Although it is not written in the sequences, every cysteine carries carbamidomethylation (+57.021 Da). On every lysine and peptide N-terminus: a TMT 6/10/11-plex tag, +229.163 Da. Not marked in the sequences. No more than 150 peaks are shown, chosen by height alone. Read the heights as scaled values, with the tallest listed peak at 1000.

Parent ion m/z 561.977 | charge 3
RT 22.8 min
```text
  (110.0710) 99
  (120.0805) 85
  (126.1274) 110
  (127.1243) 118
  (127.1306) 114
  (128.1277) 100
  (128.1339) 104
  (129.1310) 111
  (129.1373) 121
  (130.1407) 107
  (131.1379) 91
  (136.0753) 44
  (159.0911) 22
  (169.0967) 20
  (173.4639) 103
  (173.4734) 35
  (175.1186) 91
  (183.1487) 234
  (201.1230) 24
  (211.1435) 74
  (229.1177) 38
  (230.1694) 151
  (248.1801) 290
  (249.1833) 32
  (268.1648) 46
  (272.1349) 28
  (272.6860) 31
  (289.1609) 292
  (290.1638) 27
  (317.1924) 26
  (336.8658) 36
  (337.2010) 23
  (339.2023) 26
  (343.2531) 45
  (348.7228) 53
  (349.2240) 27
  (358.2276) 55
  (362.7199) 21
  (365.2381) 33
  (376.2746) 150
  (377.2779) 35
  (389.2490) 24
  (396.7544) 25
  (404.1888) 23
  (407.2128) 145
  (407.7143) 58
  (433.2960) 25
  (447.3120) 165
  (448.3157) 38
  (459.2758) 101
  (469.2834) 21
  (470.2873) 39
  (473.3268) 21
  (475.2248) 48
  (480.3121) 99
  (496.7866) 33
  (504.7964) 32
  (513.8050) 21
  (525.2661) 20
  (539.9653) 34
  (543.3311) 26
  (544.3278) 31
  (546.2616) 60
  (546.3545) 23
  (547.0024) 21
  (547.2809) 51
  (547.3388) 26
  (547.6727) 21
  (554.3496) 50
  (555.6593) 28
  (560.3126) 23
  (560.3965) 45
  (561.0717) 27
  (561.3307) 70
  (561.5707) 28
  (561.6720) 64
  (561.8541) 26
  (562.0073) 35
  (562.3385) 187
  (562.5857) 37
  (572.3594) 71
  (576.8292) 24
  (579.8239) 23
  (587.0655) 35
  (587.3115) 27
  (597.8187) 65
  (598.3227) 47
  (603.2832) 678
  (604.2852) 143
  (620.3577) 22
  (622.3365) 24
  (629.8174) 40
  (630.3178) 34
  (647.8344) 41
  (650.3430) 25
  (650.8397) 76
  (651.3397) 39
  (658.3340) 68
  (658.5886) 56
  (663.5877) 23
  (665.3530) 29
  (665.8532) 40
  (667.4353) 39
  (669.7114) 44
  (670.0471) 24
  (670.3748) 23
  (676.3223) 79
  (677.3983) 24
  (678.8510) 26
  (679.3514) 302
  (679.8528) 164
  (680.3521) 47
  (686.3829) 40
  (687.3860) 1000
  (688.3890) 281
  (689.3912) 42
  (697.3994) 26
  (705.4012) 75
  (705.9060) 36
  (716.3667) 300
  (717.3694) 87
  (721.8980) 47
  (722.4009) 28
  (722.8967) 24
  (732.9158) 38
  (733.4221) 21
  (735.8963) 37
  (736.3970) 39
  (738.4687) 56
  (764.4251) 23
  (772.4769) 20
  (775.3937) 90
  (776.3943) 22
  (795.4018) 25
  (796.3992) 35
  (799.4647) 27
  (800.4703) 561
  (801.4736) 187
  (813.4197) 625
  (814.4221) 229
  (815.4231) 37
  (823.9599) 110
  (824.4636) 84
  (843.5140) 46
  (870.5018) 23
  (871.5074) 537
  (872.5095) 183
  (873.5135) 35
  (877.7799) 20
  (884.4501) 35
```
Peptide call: QTIDLAPLGAADNR
Estimated probability: 99%
PTMs: only the fixed ones | Theoretical neutral mass: 1682.9154 Da | Matched intensity: 61% | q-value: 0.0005 | Organism: Chaetomium thermophilum
What each peak is:
mz,ion
126.1274,reporter ion
127.1243,reporter ion
127.1306,reporter ion
128.1277,reporter ion
128.1339,reporter ion
129.1310,reporter ion
129.1373,reporter ion
130.1407,reporter ion
131.1379,reporter ion
169.0967,internal-AP
175.1186,y1
183.1487,internal-PL-CO
201.1230,internal-ID-CO
211.1435,internal-PL
229.1177,internal-ID
230.1694,tag ion
268.1648,internal-PLG
272.1349,y2-NH3
289.1609,y2
290.1638,y2 M+1
339.2023,internal-APLG
358.2276,b1
404.1888,y3
407.2128,y8 2+
407.7143,y8 2+ M+1
459.2758,b2
475.2248,y4
525.2661,internal-PLGAAD
546.2616,y5
554.3496,b3-H2O
572.3594,b3
603.2832,y6
604.2852,y6 M+1
687.3860,b4
688.3890,b4 M+1
689.3912,b4 M+2
716.3667,y7
717.3694,y7 M+1
772.4769,a5
795.4018,y8-H2O
796.3992,y8-NH3
800.4703,b5
801.4736,b5 M+1
813.4197,y8
814.4221,y8 M+1
815.4231,y8 M+2
843.5140,a6
871.5074,b6
872.5095,b6 M+1
873.5135,b6 M+2
884.4501,y9

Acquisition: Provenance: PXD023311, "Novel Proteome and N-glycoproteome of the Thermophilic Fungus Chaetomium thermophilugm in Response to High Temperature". Biological source: Thermochaetoides thermophila. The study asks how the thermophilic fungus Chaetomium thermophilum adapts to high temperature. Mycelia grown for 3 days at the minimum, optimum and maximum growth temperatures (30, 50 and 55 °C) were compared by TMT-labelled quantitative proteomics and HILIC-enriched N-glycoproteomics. The sample: strain: CGMCC 3.17990; material: mycelium; medium: CCM medium; time: 3 days growth; temperature: 30, 50 and 55 °C mixed in one TMT set; fraction: 18. Digest: trypsin. Fragmentation: HCD; instrument: Q Exactive Plus.